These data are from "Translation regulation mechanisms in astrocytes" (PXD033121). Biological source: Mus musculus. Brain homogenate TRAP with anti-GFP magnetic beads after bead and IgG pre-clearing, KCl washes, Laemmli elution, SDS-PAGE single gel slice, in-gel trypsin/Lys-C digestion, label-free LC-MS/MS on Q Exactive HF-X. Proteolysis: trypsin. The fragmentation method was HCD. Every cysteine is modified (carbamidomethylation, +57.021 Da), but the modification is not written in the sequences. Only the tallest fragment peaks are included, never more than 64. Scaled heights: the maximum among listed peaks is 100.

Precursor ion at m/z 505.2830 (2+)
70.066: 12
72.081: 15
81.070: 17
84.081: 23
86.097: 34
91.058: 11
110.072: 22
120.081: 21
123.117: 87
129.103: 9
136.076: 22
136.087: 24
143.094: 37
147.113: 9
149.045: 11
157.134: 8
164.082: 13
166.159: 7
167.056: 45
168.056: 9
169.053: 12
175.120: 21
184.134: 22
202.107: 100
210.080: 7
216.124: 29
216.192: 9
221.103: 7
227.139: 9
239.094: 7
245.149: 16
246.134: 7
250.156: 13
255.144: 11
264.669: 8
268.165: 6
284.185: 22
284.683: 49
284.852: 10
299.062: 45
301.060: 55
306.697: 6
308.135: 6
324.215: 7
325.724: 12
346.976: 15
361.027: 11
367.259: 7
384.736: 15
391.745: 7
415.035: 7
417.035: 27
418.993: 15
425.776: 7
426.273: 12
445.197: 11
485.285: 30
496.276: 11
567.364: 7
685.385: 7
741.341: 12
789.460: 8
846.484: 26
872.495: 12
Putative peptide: [Delta:H(2)C(2)]-HGSLGFLPR - 75%
Observed mass: 1008.551 Da
What each peak is: 202.107 b4-18(2+); 86.097 immonium L/I; 846.484 y8; 136.087 a1; 110.072 immonium H; 175.120 y1; 120.081 immonium F; 164.082 b1; 70.066 immonium P; 255.144 y2-17; 496.276 p-18(2+); 789.460 y7; 221.103 b2; 308.135 b3